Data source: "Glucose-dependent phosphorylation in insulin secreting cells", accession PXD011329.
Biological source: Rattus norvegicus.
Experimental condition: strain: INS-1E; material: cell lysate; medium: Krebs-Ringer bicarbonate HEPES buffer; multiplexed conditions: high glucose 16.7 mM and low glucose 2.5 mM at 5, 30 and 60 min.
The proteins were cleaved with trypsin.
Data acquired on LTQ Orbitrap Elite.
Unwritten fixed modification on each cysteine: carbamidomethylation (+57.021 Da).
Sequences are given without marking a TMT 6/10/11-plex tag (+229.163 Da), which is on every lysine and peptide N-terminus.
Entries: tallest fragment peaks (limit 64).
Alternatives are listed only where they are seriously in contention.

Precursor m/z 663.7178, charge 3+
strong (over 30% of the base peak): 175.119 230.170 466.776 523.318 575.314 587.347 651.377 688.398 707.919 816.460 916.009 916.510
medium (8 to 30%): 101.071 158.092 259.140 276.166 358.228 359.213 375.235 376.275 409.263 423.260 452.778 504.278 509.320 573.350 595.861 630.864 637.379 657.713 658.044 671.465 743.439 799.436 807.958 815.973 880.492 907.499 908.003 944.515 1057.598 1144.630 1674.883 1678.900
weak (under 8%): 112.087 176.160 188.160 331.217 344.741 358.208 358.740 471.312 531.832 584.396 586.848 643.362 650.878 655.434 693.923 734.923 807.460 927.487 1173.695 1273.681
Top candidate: EKESLQQLAEVTR - 0.99
Formula: C80[13C]8H151N21[15N]2O28 | Calculated mass: 1988.1308 Da | Error: +0.4 ppm | Cleavages seen: 12 of 12 | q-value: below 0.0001 | Protein match: Glucosidase 2 subunit beta (Prkcsh, F7EM53) | Protein's organism: Rattus norvegicus | Observed mass: 1988.132 Da | Residues the ladder does not order: none
Peak identities:
y1 175.119
y2 276.166
y3 375.235
y4 504.278
y5 575.314
y6 688.398
y7 816.460
y8 944.515
y9 1057.598
y10 1144.630
y11 1273.681
y12^2 815.973
b1 359.213
b2^2 358.740
b3^2 423.260
b4^2 466.776
b5^2 523.318
b6 1173.695
b6^2 587.347
b7^2 651.377
b8^2 707.919
b9^2 743.439
b10^2 807.958
y1-NH3 158.092
y2-NH3 259.140
y3-NH3 358.208
y7-NH3 799.436
y8-NH3 927.487
y12-NH3^2 807.460
b9-NH3^2 734.923
a1 331.217
p-H2O^3 657.713
p-NH3^3 658.044
Q immonium 101.071
R-NH3 immonium 112.087
cleaved tag 230.170